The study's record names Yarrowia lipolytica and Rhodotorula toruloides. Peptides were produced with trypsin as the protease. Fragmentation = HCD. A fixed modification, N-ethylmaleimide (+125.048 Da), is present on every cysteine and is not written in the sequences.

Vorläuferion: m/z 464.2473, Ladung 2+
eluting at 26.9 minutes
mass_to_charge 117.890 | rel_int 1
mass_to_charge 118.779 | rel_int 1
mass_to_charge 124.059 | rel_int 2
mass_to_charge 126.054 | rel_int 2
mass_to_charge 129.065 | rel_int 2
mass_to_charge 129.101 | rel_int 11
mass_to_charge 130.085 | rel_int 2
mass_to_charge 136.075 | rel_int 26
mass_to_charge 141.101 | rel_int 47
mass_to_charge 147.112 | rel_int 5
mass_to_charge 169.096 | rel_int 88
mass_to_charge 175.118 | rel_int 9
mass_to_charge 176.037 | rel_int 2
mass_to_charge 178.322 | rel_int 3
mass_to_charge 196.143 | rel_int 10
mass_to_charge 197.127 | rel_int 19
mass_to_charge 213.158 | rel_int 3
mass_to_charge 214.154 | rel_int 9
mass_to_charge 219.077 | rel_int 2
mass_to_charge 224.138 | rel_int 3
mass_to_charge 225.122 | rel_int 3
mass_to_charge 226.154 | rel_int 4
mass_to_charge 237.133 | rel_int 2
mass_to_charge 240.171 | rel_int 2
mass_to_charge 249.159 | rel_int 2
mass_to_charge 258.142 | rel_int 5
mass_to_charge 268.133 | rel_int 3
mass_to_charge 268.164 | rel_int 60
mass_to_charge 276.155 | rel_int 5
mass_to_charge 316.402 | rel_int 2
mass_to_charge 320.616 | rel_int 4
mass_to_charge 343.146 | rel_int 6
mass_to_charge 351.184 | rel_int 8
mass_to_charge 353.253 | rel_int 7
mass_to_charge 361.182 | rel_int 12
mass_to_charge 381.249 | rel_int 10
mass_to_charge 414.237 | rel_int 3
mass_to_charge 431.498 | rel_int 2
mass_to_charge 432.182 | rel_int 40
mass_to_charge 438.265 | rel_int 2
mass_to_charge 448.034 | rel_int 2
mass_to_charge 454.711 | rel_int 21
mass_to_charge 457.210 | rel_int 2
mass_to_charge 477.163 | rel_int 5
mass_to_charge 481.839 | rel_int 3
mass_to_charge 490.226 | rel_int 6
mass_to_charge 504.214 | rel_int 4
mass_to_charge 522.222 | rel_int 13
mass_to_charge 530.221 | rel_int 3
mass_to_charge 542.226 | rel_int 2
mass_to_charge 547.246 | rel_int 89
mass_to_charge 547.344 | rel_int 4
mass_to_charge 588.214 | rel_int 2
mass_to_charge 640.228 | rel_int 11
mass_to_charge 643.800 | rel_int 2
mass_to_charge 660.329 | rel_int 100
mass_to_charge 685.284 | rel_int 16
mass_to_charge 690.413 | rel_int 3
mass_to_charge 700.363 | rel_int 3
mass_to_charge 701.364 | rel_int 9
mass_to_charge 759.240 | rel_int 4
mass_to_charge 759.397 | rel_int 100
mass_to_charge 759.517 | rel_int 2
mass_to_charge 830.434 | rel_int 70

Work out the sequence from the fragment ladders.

The precursor has m/z 464.2473 and charge 2+, which gives a neutral mass of 926.480 Da.

The y-ion series, read from the C-terminus, with a start of 19.018 (water plus a proton):
y1 175.118: +156.100 = R
y? 361.182: +186.064 = maybe W, or A + D, or E + G; order not shown
y? 490.226: +129.044 = E
y? 547.246: +57.020 = G
y? 660.329: +113.083 = L/I
y? 759.397: +99.068 = V
y? 830.434: +71.037 = A
Delta (MH+ - last y): 97.05 = P

b series, read from the N-terminus, starting from a proton (1.007):
b2 169.096: +168.089 = maybe A + P; order not shown
b3 268.164: +99.068 = V
b4 381.249: +113.085 = L/I

So far the sequence reads PAVLGE<186.064>R, with masses in place of the unread parts. L stands for leucine or isoleucine, which have the same mass.

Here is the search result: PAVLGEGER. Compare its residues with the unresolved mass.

- GE: calculated 186.064, observed 186.064
Its calculated mass is 926.482 Da, and the precursor gives 926.480.

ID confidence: 0.99
Assignments: 141.101 [a2]; 169.096 [b2]; 175.118 [y1]; 213.158 [int. VL]; 240.171 [a3]; 268.164 [b3]; 353.253 [a4]; 361.182 [y3]; 381.249 [b4]; 490.226 [y4]; 530.221 [y5-NH3]; 547.246 [y5]; 660.329 [y6]; 759.397 [y7]; 830.434 [y8]